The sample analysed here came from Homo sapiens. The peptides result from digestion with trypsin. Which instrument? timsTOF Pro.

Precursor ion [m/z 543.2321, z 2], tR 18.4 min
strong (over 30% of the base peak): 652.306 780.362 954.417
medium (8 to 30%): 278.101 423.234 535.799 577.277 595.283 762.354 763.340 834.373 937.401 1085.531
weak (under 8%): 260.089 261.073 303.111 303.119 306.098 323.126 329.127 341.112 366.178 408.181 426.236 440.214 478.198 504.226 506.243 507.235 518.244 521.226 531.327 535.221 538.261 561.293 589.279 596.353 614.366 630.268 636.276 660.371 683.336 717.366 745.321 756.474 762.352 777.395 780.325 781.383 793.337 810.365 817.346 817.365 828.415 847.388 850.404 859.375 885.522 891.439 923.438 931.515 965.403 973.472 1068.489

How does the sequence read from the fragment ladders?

Precursor m/z 543.2321, charge 2+, neutral mass 1084.450 Da.

Start at 19.018 (water plus a proton) and follow the y series from the C-terminus:
y(n) 423.234: +404.216 = an unassigned stretch
y(n) 538.261: +115.027 = D
y(n) 595.283: +57.022 = G
y(n) 652.306: +57.023 = G
y(n) 780.362: +128.056 = Q
y(n) 954.417: +174.055 = C(+71.04)
Remaining mass between the last y ion and MH+: 131.04 = M

Sequence with mass gaps: MC[+71.0371]QGGD<gap 404.216>.

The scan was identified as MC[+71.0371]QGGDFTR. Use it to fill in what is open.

404.216 = FTR (calculated 404.217)
The peptide's calculated mass is 1084.443 Da.

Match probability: 0.99
Ions assigned: a(2) (278.101), internal C[+71.0371]Q (303.111), b(2) (306.098), y(3) (423.234), y(4) (538.261), y(5)-H2O (577.277), y(5) (595.283), y(6) (652.306), y(7)-H2O (762.352), y(7)-NH3 (763.340), y(7) (780.362), y(8) (954.417)